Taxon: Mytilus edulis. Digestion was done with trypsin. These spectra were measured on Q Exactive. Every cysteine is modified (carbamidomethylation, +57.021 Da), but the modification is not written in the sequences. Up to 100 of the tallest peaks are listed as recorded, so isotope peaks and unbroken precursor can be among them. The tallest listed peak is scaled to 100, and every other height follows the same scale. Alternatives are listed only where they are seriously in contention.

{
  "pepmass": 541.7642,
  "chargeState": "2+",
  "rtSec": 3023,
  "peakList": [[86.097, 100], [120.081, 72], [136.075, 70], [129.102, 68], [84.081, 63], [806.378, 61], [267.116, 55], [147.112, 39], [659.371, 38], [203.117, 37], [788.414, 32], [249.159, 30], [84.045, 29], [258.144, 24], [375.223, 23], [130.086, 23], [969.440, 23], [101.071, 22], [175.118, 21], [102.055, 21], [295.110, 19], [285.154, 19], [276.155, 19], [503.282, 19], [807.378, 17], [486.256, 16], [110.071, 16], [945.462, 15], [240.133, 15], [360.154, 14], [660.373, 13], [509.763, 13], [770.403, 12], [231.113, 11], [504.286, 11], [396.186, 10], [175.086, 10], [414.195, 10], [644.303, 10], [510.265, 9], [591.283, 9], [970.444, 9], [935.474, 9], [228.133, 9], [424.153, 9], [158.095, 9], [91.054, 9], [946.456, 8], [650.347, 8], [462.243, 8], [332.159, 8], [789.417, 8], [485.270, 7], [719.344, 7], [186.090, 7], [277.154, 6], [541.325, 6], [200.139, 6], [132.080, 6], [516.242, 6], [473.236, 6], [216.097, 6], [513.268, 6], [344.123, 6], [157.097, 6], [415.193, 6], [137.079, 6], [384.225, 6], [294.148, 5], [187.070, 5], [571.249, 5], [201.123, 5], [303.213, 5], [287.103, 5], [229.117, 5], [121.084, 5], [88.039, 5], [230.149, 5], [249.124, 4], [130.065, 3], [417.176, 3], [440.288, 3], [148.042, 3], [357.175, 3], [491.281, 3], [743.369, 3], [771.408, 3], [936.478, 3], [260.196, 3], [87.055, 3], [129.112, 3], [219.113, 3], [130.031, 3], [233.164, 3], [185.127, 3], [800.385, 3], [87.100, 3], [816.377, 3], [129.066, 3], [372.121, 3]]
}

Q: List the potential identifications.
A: M(ox)FEGVQVEK
Chance of being right: 0.99
Other candidates: none in contention

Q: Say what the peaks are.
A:
- imm. F, 120.081
- y1-H2O, 129.102
- imm. K-NH3, 84.081
- a2, 267.116
- y1, 147.112
- y6, 659.371
- y7, 788.414
- imm. E-H2O, 84.045
- y2-H2O, 258.144
- y3, 375.223
- y1-NH3, 130.086
- imm. Q, 101.071
- imm. E, 102.055
- b2, 295.110
- int(GVQ), 285.154
- y2, 276.155
- y4, 503.282
- y4-NH3, 486.256
- b3-CH4SO, 360.154
- y6 iso1, 660.373
- precursor-CH4SO++, 509.763
- y7-H2O, 770.403
- b2-CH4SO, 231.113
- y4 iso1, 504.286
- int(EGVQ), 414.195
- b6-CH4SO, 644.303
- precursor-CH4SO++ iso1, 510.265
- y8, 935.474
- b3, 424.153
- y7 iso1, 789.417
- y4-H2O, 485.270
- b5-CH4SO, 516.242
- int(GVQV), 384.225
- imm. F iso1, 121.084
- b4-CH4SO, 417.176
- int(QVE), 357.175
- b7-CH4SO, 743.369
- y7-H2O iso1, 771.408
- y8 iso1, 936.478

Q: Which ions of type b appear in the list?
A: b2 and b3.

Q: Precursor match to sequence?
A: From the calculated m/z, 541.7630, an error of +2.3 ppm follows.

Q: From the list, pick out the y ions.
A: y1, y2, y3, y4, y6, y7 and y8.

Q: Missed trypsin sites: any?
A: Count: 0.